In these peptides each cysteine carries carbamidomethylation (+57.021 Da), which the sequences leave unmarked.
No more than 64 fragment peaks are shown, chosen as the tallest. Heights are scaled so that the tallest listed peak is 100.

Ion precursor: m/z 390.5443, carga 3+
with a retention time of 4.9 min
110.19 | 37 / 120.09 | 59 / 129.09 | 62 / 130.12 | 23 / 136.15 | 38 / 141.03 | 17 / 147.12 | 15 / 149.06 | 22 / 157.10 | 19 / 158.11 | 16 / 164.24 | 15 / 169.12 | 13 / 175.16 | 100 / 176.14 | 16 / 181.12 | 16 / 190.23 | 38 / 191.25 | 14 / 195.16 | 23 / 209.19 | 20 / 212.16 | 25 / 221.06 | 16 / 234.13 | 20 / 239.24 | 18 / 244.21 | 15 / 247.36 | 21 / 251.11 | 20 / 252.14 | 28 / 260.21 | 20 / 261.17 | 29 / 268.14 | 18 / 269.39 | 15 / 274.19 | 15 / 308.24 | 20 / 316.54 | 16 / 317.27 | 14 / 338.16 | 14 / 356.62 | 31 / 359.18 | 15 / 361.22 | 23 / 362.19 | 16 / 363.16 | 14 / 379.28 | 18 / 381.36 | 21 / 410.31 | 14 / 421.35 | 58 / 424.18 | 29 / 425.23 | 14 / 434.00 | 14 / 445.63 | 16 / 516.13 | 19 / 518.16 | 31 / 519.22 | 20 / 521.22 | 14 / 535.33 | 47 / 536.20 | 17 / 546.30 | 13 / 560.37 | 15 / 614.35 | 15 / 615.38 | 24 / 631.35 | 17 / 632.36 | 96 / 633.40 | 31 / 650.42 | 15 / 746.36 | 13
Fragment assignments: 175.16 (y1), 274.19 (y2), 421.35 (y3), 535.33 (y4), 632.36 (y5), 746.36 (y6), 424.18 (b4), 157.10 (y1-H2O), 169.12 (b2-NH3), 110.19 (Imm-H), 120.09 (Imm-F), 536.20 (y4 M+1), 633.40 (y5 M+1)
Sequence: KGTHNPNFVR
Reliability: confident
Monoisotopic mass: 1168.6101 Da | Explained intensity: 34% | Bond coverage: 6 of 9 | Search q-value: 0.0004 | Organism: Escherichia coli | Precursor neutral mass: 1168.611 Da

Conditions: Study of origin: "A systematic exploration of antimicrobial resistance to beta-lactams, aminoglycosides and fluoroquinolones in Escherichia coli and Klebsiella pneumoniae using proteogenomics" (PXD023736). Organism: Escherichia coli. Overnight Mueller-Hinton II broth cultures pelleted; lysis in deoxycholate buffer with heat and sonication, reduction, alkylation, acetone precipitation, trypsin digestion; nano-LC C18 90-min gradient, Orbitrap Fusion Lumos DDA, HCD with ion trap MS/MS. The sample: material: cell pellet; medium: Mueller-Hinton II broth; time: overnight culture. Enzymatic digestion was performed using trypsin. Instrument: Orbitrap Fusion Lumos (fragmentation by HCD). Low-resolution MS/MS; allow 0.5 m/z on fragment masses.